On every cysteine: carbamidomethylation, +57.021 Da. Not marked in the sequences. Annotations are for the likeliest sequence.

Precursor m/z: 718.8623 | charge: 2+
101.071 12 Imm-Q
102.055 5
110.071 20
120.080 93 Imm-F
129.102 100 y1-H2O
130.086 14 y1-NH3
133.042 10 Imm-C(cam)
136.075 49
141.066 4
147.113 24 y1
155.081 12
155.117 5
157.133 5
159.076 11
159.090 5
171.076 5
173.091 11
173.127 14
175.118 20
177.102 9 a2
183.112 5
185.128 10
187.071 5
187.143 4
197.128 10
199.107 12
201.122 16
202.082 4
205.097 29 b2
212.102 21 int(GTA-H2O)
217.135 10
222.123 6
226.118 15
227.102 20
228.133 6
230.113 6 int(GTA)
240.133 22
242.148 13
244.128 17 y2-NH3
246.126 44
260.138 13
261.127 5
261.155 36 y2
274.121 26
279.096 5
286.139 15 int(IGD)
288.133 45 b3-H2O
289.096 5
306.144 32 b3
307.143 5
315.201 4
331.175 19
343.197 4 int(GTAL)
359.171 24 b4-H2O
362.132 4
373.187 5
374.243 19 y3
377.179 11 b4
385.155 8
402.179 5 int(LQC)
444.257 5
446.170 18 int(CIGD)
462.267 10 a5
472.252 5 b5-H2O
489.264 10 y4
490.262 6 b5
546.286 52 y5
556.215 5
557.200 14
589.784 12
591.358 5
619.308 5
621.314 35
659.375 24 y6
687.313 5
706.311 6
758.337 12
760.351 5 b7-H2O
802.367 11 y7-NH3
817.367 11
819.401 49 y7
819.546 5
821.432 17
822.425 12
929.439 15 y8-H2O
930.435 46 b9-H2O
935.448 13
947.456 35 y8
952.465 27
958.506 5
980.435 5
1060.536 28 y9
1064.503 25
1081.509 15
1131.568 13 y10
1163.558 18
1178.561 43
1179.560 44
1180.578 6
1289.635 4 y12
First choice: FGTALQCIGDINK
ID confidence: 99%
Modifications: only the fixed ones
Monoisotopic mass: 1435.7129 Da
Error: -2.0 ppm
Bond coverage: 12 of 12
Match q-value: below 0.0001
Protein: Integrin alpha second immunoglobulin-like domain-containing protein (MEDL_62711, A0A8S3UYC4)
Location: 944-956
Protein's organism: Mytilus edulis
Observed mass: 1435.710 Da

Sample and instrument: Sample from Mytilus edulis. Recorded for this sample: material: digestive gland mitochondria; extract: phosphoprotein enrichment; treatment: hypoxia-reoxygenation (10 min anoxia, 15 min reoxygenation). Digestion was done with trypsin. The measurements were made on Q Exactive.